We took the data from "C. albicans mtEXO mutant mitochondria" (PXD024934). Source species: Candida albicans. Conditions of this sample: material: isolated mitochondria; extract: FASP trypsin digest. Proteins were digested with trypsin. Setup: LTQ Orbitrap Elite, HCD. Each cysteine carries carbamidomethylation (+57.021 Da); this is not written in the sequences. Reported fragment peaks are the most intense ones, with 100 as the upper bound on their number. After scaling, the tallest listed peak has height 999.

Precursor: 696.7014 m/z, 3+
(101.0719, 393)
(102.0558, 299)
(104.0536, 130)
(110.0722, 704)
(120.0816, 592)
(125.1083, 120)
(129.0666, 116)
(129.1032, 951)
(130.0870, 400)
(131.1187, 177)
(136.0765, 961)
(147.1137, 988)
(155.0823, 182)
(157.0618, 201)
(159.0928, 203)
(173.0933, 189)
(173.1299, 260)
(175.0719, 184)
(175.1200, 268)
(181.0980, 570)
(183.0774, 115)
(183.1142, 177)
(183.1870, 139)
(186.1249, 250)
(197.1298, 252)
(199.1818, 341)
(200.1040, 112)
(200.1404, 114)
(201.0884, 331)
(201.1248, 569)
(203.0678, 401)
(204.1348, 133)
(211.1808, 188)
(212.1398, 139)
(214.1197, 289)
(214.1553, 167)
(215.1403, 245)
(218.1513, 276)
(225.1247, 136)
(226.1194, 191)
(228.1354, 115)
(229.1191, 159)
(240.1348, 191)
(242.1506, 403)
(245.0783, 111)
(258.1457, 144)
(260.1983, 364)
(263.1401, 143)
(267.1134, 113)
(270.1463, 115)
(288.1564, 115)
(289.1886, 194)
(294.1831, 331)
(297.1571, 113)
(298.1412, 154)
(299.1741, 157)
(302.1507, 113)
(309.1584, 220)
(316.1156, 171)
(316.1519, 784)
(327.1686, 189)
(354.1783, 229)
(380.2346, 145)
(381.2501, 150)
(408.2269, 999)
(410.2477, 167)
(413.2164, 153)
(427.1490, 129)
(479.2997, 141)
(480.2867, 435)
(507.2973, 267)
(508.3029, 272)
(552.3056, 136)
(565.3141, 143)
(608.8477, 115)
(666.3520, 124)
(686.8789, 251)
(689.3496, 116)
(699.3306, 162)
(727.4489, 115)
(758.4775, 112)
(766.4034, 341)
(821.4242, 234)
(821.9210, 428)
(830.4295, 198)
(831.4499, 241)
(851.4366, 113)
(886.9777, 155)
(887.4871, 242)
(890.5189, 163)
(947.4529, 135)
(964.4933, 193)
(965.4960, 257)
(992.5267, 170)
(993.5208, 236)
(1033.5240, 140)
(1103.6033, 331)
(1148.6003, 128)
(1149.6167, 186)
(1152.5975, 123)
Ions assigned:
147.1137: y1
129.1032: y1-H2O
316.1519: b3
821.9210: y14-NH3 2+
203.0678: b2
130.0870: y1-NH3
101.0719: immonium Q
260.1983: y2
766.4034: y13 2+
1103.6033: y9
102.0558: immonium E
887.4871: y15 2+ isotope
821.4242: y14-H2O 2+
830.4295: y14 2+
175.0719: a2
316.1156: internal-AED
992.5267: y17-NH3 2+
886.9777: y15 2+
298.1412: b3-H2O
552.3056: y9 2+
288.1564: a3
608.8477: y10 2+
758.4775: y6
Putative peptide: SDIIQAEDLSEEKQELLK
Estimated confidence: almost certain, 99%
Chemical formula: C89H150N22O35
Calculated monoisotopic mass: 2087.0634 Da
Cleavages seen: 9 of 17
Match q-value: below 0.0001
Neutral mass: 2087.082 Da